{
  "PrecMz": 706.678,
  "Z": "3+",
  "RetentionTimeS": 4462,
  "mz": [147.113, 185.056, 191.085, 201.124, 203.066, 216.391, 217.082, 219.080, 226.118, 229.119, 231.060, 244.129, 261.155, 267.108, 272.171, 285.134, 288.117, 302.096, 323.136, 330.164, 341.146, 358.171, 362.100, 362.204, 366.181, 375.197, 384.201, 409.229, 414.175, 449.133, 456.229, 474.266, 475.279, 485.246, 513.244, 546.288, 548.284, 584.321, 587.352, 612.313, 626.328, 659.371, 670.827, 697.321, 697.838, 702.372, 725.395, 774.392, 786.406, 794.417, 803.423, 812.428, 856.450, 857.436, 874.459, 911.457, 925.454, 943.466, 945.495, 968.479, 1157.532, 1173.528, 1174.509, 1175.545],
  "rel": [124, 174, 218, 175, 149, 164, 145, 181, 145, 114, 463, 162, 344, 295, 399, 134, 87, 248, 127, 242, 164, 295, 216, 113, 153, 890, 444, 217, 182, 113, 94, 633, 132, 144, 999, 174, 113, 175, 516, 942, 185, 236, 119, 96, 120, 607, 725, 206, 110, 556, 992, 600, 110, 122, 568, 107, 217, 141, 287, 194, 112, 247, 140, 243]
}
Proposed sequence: VFHEVLSMDDAATDLVNNK
ID confidence: 0.99
Molecular formula: C91H144N24O32S; Calculated mass: 2117.0099 Da; Explained intensity: 81%; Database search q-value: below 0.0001; Measured neutral mass: 2117.012 Da; Order not shown by the fragments: V1-H3
Labelled peaks: y1 147.113, y2 261.155, y3 375.197, y4 474.266, y5 587.352, y6 702.372, y7 803.423, y8 874.459, y9 945.495, y11 1175.545, y13^2 697.321, b3 384.201, b4 513.244, b5 612.313, b6 725.395, b7 812.428, b8 943.466, b10 1173.528, y2-17 244.129, y3-17 358.171, y7-17 786.406, y8-18 856.450, y8-17 857.436, y11-18 1157.532, b7-18 794.417, b8-18 925.454, a4 485.246, a5 584.321, int SM-28 191.085, int LS 201.124, int DD-28 203.066, int TD 217.082, int SM 219.080, int EV 229.119, int DD 231.060, int HE 267.108, int FH 285.134, int ATD 288.117, int DDA 302.096, int TDL 330.164, int MDD 362.100, int FHE 414.175, int SMDD 449.133

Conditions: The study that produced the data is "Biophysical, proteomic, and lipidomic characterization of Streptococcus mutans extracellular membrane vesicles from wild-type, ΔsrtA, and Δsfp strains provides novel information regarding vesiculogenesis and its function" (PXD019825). Species sampled: Streptococcus mutans serotype C. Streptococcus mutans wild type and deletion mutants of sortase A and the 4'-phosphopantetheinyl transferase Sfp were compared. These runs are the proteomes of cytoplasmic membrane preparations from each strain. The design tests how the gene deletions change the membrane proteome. Conditions of this sample: material: cytoplasmic membrane; medium: Terleckyj defined medium; genotype: srtA deletion. The digesting enzyme was trypsin. Acquired on Q Exactive HF.